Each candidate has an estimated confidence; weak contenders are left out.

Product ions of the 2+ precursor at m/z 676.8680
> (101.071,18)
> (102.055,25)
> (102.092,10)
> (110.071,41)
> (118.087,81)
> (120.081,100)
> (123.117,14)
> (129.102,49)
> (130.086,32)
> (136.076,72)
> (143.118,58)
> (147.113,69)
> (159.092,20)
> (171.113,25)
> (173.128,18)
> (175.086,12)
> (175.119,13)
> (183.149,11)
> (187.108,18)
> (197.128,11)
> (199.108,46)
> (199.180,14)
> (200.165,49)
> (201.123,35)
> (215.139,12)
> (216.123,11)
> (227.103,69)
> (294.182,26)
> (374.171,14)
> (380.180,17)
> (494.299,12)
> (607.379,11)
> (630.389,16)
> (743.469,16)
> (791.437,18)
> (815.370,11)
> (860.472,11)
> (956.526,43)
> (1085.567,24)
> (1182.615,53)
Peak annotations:
y1 +K 147.113
y2 +F 294.182
y4 +TV 494.299
y5 +L 607.379
y7 +FW[+15.9949] 956.526
y8 +E 1085.567
y9 +P 1182.615
b2 +GI 171.113
y1-H2O 129.102
y1-NH3 130.086
y6-H2O 791.437
a2 143.118
int(TV-CO) 173.128
int(LT-H2O) 197.128
int(PE-CO) 199.108
int(TV) 201.123
int(LT) 215.139
int(PE) 227.103
int(PEF) 374.171
imm. E 102.055
imm. F 120.081
imm. W 159.092
Candidate sequences:
- GIPEFW[+15.9949]LTVFK, 0.75
- other, 0.25
Measured neutral mass: 1351.721 Da

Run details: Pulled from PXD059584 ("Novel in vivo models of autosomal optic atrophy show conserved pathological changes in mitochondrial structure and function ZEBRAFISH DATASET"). The biological material was derived from Danio rerio. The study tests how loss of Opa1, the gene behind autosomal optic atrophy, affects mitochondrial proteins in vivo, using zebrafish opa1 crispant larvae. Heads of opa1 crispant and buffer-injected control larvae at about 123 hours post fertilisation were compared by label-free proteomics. Experimental condition: material: larval heads. The enzyme used for digestion was trypsin. These spectra were measured on Q Exactive. The software merged each recognised isotope cluster into one peak at charge 1.